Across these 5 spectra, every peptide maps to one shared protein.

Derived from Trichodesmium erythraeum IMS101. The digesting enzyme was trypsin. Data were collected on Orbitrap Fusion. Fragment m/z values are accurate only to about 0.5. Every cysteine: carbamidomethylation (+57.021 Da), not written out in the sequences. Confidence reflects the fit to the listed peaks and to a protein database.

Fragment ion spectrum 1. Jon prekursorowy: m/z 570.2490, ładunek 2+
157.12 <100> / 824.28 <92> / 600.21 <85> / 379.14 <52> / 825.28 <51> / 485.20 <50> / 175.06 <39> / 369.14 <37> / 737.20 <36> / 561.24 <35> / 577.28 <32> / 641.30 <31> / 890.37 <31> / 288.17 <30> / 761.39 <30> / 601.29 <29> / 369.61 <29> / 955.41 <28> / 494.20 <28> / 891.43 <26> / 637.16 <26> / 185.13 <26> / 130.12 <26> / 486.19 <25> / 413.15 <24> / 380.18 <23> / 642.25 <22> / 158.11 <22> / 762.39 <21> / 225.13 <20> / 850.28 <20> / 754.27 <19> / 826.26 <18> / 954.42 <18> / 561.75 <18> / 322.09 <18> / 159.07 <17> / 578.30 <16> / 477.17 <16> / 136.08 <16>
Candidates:
1. EWSHDYFR (secure)
Ion assignments: 136.08 [immonium Y] | 157.12 [y1-H2O] | 159.07 [immonium W] | 175.06 [y1] | 288.17 [a2] | 322.09 [y2] | 369.14 [y5^2] | 413.15 [y6^2] | 485.20 [y3] | 561.24 [precursor-H2O^2] | 600.21 [y4] | 601.29 [y4 M+1] | 637.16 [b5-H2O] | 737.20 [y5] | 824.28 [y6] | 825.28 [y6 M+1]

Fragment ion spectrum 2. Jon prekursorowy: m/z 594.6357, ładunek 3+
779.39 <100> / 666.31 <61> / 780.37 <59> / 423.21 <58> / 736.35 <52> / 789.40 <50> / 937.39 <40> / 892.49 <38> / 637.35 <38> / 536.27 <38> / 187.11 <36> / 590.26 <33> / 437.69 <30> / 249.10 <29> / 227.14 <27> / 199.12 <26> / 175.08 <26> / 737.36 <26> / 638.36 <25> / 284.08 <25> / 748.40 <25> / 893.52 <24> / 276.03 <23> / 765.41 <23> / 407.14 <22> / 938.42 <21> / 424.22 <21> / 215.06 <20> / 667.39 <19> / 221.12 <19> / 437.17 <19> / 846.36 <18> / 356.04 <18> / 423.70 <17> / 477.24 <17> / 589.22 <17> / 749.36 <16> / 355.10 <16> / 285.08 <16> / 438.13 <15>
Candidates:
1. LLVDCMLGDQTLFTR (secure)
Ion assignments: 175.08 [y1] | 199.12 [a2] | 221.12 [b4^2] | 227.14 [b2] | 276.03 [y2] | 423.21 [y3] | 423.70 [b7^2] | 536.27 [y4] | 637.35 [y5] | 748.40 [y6-NH3] | 765.41 [y6] | 937.39 [y8] | 938.42 [y8 M+1]

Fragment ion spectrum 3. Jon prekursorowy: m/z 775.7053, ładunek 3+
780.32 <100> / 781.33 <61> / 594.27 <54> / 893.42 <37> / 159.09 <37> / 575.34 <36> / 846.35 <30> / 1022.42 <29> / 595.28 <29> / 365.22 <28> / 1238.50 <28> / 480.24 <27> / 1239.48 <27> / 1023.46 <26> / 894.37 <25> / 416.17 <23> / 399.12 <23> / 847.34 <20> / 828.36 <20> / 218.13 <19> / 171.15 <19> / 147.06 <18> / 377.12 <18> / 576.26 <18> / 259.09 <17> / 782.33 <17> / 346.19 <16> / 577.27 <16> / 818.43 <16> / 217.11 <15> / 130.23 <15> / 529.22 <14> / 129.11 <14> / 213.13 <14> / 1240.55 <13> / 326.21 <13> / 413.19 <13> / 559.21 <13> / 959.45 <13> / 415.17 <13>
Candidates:
1. IGVEEFGGGLQSEELWNDFAK (secure)
Ion assignments: 129.11 [y1-H2O] | 147.06 [y1] | 159.09 [immonium W] | 171.15 [b2] | 218.13 [y2] | 365.22 [y3] | 399.12 [b4] | 480.24 [y4] | 594.27 [y5] | 780.32 [y6] | 781.33 [y6 M+1] | 828.36 [b9-H2O] | 846.35 [b9] | 847.34 [b9 M+1] | 893.42 [y7] | 894.37 [y7 M+1] | 959.45 [b10] | 1022.42 [y8] | 1238.50 [y10] | 1239.48 [y10 M+1]

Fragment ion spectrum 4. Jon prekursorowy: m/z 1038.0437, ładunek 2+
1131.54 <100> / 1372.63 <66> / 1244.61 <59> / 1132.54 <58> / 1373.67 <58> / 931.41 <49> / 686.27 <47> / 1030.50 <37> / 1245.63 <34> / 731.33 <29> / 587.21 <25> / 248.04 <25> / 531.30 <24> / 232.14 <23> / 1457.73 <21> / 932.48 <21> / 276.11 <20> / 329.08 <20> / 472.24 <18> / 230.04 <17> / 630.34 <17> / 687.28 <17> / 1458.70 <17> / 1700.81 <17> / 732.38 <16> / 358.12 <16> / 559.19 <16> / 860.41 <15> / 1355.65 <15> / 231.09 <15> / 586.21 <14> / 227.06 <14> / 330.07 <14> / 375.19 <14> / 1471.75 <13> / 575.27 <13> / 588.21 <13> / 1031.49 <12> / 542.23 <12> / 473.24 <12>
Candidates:
1. QFVDNVQITVAETVGLEGR (secure)
Ion assignments: 232.14 [y2] | 248.04 [a2] | 276.11 [b2] | 358.12 [b3-NH3] | 375.19 [b3] | 472.24 [b4-H2O] | 531.30 [y5] | 586.21 [b5-H2O] | 587.21 [b5-NH3] | 588.21 [b5-NH3 M+1] | 630.34 [y6] | 686.27 [b6-NH3] | 687.28 [b6-NH3 M+1] | 731.33 [y7] | 732.38 [y7 M+1] | 860.41 [y8] | 931.41 [y9] | 932.48 [y9 M+1] | 1030.50 [y10] | 1031.49 [y10 M+1] | 1131.54 [y11] | 1132.54 [y11 M+1] | 1244.61 [y12] | 1245.63 [y12 M+1] | 1355.65 [y13-NH3] | 1372.63 [y13] | 1373.67 [y13 M+1] | 1471.75 [y14] | 1700.81 [y16]

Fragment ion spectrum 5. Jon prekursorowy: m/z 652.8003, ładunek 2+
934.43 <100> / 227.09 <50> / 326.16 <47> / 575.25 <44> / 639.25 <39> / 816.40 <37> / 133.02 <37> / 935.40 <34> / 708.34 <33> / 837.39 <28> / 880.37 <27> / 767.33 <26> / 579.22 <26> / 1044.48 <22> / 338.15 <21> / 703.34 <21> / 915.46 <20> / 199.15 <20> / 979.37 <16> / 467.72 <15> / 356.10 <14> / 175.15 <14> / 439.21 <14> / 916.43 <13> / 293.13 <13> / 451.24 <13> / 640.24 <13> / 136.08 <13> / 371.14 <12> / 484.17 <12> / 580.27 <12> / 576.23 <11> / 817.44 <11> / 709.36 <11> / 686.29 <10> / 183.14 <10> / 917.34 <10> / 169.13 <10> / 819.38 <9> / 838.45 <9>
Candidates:
1. (-17.03)-QVCPEEQIYR (secure)
Ion assignments: 136.08 [immonium Y] | 175.15 [y1] | 183.14 [a2] | 338.15 [y2] | 371.14 [b3] | 451.24 [y3] | 467.72 [y7^2] | 579.22 [y4 or b5-H2O] | 708.34 [y5] | 709.36 [y5 M+1] | 819.38 [y6-H2O] | 837.39 [y6] | 838.45 [y6 M+1] | 934.43 [y7] | 935.40 [y7 M+1]

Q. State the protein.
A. Glucose-6-phosphate 1-dehydrogenase (zwf, Q118F3).

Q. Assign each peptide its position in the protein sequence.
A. EWSHDYFR (64-71), IGVEEFGGGLQSEELWNDFAK (76-96), QVCPEEQIYR (185-194), QFVDNVQITVAETVGLEGR (224-242), LLVDCMLGDQTLFTR (441-455).

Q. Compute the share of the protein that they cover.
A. They cover 14% of the protein, 73 of its 509 residues.